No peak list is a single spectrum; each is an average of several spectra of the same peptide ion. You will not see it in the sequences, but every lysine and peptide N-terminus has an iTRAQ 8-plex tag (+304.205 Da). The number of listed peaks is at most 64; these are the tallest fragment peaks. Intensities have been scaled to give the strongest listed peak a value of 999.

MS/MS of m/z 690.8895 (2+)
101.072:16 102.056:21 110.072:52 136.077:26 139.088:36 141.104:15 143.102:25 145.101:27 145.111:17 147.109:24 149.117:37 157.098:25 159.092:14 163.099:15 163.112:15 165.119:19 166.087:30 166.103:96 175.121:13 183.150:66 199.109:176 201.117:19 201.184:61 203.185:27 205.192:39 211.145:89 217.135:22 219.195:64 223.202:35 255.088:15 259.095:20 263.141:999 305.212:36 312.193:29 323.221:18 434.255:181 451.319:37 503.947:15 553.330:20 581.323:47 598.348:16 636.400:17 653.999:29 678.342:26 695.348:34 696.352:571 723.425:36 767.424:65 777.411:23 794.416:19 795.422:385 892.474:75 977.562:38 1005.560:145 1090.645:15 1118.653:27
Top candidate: EFDVPLLPF
Match probability: 0.99
Runners-up: none
Chemical formula: C61[13C]7H101N12[15N]O17 | Monoisotopic mass: 1379.7644 Da | Backbone bonds with an ion: 8 of 8 | Organism: Escherichia coli | Order not fixed by the main ion series: none
Matched peaks:
263.141  y2
696.352  b3
795.422  b4
434.255  b1
1005.560  b6
211.145  internal PL
892.474  b5
183.150  internal PL-CO
767.424  a4
581.323  b2
977.562  a6
305.212  intact tag
166.087  y1
1118.653  b7
678.342  b3-H2O
777.411  b4-H2O
102.056  E immonium
553.330  a2
1090.645  a7

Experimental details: The analysed material came from Escherichia coli. The fragmentation method was HCD.